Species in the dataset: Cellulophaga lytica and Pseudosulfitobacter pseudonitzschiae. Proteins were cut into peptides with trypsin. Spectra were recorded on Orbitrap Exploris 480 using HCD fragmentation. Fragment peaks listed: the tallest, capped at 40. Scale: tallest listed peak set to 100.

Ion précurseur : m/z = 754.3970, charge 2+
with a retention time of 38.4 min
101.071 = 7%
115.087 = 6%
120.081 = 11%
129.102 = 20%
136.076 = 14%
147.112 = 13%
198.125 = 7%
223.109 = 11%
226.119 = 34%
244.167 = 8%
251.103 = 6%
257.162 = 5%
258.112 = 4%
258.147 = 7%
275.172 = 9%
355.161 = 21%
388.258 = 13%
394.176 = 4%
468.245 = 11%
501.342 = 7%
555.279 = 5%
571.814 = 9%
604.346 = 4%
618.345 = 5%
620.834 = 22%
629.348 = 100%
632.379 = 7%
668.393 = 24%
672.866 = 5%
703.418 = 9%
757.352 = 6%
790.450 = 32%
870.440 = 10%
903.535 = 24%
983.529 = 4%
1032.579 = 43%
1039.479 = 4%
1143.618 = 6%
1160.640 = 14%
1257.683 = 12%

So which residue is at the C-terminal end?
Lysine (K).

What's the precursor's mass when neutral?
(m/z − 1.00728) × 2 = 1506.779 Da.

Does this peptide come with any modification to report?
None.

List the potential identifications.
YSPQELSAMILQK (99%)

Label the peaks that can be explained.
* 147.112 = y1 +K
* 275.172 = y2 +Q
* 388.258 = y3 +L
* 501.342 = y4 +I
* 632.379 = y5 +M
* 703.418 = y6 +A
* 790.450 = y7 +S
* 903.535 = y8 +L
* 1032.579 = y9 +E
* 1160.640 = y10 +Q
* 1257.683 = y11 +P
* 629.348 = y11^2
* 672.866 = y12^2 +S
* 251.103 = b2 +YS
* 129.102 = y1-18
* 257.162 = y2-18
* 258.147 = y2-17
* 1143.618 = y10-17
* 571.814 = y10-18^2
* 620.834 = y11-17^2
* 223.109 = a2
* 198.125 = internal PQ-28
* 226.119 = internal PQ
* 355.161 = internal PQE
* 468.245 = internal PQEL
* 555.279 = internal PQELS
* 101.071 = imm. Q
* 136.076 = imm. Y

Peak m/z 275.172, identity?
What appears at m/z 275.172 is y2, namely the last 2 residues (QK), charge 1+.

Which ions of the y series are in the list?
y1, y2, y3, y4, y5, y6, y7, y8, y9, y10, y11 and y12.